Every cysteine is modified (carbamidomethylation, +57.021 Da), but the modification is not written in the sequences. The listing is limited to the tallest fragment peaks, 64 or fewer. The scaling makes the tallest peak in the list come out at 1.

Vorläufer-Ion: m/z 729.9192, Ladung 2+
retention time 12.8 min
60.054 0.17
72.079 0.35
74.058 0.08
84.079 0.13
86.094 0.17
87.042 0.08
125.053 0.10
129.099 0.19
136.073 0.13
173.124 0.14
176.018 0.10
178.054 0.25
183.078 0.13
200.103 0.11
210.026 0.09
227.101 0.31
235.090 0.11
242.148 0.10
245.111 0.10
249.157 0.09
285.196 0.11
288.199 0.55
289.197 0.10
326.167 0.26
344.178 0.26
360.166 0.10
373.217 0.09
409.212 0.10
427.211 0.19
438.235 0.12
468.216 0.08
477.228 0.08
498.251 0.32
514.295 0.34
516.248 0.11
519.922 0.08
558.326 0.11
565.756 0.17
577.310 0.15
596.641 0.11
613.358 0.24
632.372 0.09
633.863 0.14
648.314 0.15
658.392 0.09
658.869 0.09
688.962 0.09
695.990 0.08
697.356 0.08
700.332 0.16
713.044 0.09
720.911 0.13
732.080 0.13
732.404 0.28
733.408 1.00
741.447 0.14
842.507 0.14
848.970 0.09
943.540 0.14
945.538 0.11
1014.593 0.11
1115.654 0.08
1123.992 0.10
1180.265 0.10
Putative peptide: (ac)-TTVTATTKVPEIR
Estimated confidence: 0.99
Mass error: +10.2 ppm
Cleavages seen: 9 of 12
Stretches of unproven order: T7-K8, P10-E11, I12-R13
Interpreted peaks:
60.054 0.17 (?)
72.079 0.35 (imm. V)
74.058 0.08 (imm. T)
84.079 0.13 (imm. K-NH3)
86.094 0.17 (imm. L/I)
87.042 0.08 (?)
125.053 0.10 (?)
129.099 0.19 (?)
136.073 0.13 (?)
173.124 0.14 (?)
176.018 0.10 (?)
178.054 0.25 (?)
183.078 0.13 (?)
200.103 0.11 (?)
210.026 0.09 (?)
227.101 0.31 (b2-H2O)
235.090 0.11 (?)
242.148 0.10 (?)
245.111 0.10 (b2)
249.157 0.09 (?)
285.196 0.11 (?)
288.199 0.55 (y2)
289.197 0.10 (?)
326.167 0.26 (b3-H2O)
344.178 0.26 (b3)
360.166 0.10 (?)
373.217 0.09 (?)
409.212 0.10 (?)
427.211 0.19 (b4-H2O)
438.235 0.12 (?)
468.216 0.08 (?)
477.228 0.08 (?)
498.251 0.32 (b5-H2O)
514.295 0.34 (y4)
516.248 0.11 (?)
519.922 0.08 (?)
558.326 0.11 (y10++)
565.756 0.17 (?)
577.310 0.15 (b11-H2O++)
596.641 0.11 (?)
613.358 0.24 (y5)
632.372 0.09 (?)
633.863 0.14 (b12-H2O++)
648.314 0.15 (?)
658.392 0.09 (y12++)
658.869 0.09 (?)
688.962 0.09 (?)
695.990 0.08 (?)
697.356 0.08 (?)
700.332 0.16 (?)
713.044 0.09 (?)
720.911 0.13 (parent-H2O++)
732.080 0.13 (?)
732.404 0.28 (?)
733.408 1.00 (?)
741.447 0.14 (?)
842.507 0.14 (y7)
848.970 0.09 (?)
943.540 0.14 (y8)
945.538 0.11 (b9)
1014.593 0.11 (y9)
1115.654 0.08 (y10)
1123.992 0.10 (?)
1180.265 0.10 (?)

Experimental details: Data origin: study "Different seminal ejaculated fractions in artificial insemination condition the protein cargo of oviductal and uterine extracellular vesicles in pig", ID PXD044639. Organism of origin: Sus scrofa domesticus. Sows were inseminated with one of three cumulative boar ejaculate fractions (F1 sperm-rich fraction; F2 F1 plus intermediate fraction; F3 F2 plus post-sperm-rich fraction) or left non-inseminated as controls, with five sows per group. Six days later, extracellular vesicles were isolated from oviductal and uterine flushings and their protein cargo was profiled. These runs appear to be oviductal samples, with the four groups coded A–D. Oviductal flushing EVs isolated by serial ultracentrifugation; in-solution trypsin digestion with ProteaseMax, DTT/IAA; AdvanceBio Peptide Mapping C18 column, 0–40% acetonitrile gradient; Agilent 6550 Q-TOF, positive ESI, auto MS/MS. Sample details: strain: Large White x Landrace crossbred sows; time: day 6 after onset of estrus or insemination; method: Agilent 6550 Q-TOF, reversed-phase C18, positive ESI, auto MS/MS. Protease for the digest: trypsin. How were the ions fragmented? By CID.